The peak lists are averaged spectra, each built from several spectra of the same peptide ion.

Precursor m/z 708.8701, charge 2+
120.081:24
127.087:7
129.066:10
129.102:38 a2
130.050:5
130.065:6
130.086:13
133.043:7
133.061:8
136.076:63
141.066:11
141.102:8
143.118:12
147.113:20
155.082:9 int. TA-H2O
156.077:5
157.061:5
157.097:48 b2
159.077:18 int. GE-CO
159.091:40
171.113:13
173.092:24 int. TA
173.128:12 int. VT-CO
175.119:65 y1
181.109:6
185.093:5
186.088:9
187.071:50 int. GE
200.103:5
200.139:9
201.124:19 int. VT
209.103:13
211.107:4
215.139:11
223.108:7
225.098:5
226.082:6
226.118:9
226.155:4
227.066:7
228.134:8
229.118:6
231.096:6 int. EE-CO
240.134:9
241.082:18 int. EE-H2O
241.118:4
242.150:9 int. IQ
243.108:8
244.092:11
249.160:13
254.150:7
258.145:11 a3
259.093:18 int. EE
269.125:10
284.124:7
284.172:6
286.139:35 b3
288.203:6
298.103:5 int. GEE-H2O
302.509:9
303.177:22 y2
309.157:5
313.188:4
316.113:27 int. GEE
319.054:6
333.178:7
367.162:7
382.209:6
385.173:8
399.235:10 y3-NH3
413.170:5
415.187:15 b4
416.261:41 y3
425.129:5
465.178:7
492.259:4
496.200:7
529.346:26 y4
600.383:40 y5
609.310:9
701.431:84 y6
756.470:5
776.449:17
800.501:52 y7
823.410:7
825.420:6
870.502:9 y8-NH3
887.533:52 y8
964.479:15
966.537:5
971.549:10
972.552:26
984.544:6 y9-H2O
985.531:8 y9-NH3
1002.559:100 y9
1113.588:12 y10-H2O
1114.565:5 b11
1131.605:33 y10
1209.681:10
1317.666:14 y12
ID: VGEEN[Deamidated]SVTAIIQR
Match probability: 99%
Modified residues: deamidation on N5
Monoisotopic mass: 1415.7256 Da
Share of listed intensity explained: 59%
From protein: Multidrug resistance protein MdtF (mdtF, P37637)
Protein positions: 636-648
Residues the ladder does not order: none

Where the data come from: Species of origin: Escherichia coli. How were the ions fragmented? By HCD.